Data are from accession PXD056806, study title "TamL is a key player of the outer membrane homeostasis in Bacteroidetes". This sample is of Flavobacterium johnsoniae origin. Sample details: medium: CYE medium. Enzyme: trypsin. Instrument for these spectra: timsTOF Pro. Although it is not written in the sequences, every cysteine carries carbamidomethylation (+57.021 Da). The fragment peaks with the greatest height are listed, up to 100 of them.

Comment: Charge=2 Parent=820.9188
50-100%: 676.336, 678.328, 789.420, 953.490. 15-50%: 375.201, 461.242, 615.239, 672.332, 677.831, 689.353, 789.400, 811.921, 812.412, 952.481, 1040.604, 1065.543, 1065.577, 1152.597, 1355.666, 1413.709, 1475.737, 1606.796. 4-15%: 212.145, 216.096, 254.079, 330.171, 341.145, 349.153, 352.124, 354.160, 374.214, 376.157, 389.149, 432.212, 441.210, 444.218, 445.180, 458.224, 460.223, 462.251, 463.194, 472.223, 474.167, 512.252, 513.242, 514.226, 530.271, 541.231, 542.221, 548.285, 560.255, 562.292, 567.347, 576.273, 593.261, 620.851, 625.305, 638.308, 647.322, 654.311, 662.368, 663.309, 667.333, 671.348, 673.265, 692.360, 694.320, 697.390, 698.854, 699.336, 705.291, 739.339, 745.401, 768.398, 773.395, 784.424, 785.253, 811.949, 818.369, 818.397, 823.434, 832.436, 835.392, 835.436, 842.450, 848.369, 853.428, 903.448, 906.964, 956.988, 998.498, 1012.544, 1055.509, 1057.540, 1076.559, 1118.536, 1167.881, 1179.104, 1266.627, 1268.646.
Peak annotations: 374.214 y3, 375.201 b3, 376.157 int(NFN), 444.218 y4-NH3, 461.242 y4, 463.194 int(NFNS), 472.223 b4-NH3, 548.285 a5, 562.292 y5, 576.273 b5, 625.305 y11-NH3^2+, 671.348 b6-H2O, 672.332 b6-NH3, 676.336 y6, 689.353 b6, 789.420 y7, 811.921 parent-H2O^2+, 812.412 parent-NH3^2+, 835.392 b7-NH3, 952.481 y8, 1152.597 y10, 1266.627 y11, 1413.709 y12
Peptide: INFNSLYINTSAQR
Certainty: 99%
Precursor mass error: -5.3 ppm
Explained intensity: 37%
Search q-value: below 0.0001
From protein: TonB-dependent receptor (Fjoh_0545, A5FMJ2)
Order not shown by the fragments: I1-N2, A12-R14